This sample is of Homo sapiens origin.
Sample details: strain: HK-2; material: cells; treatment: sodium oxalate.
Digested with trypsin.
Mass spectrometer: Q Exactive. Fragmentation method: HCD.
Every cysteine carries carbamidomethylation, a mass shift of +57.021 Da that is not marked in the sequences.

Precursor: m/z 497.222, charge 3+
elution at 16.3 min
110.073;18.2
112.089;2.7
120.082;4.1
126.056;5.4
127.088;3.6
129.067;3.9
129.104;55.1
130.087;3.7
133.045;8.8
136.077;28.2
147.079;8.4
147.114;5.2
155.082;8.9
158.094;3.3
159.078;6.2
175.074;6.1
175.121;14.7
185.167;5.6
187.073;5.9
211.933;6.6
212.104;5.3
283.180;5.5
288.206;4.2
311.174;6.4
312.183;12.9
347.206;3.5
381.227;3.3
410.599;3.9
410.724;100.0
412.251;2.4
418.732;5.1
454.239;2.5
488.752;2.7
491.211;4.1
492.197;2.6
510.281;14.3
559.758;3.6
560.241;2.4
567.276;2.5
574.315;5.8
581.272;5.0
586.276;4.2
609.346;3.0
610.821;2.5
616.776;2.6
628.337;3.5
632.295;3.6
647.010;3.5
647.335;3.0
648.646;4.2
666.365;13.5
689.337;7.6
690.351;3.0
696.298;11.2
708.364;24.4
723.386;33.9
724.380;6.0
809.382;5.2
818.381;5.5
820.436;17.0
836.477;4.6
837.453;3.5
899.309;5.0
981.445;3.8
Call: CPNHYEDYVHR
How sure: confident, 99%
PTMs: only the fixed ones
Formula: C64H88N20O20S
Explained intensity: 22%
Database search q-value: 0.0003
Organism: Homo sapiens
Neutral mass: 1488.644 Da
Peak identities: 136.077 -> Y immonium | 110.073 -> H immonium | 175.121 -> y1 | 312.183 -> y2 | 133.045 -> a1 | 689.337 -> y5 | 574.315 -> y4 | 818.381 -> y6 | 899.309 -> b7-NH3 | 491.211 -> p-H2O^3 | 981.445 -> y7 | 559.758 -> y8^2 | 158.094 -> y1-NH3 | 112.089 -> R-NH3 immonium | 616.776 -> y9^2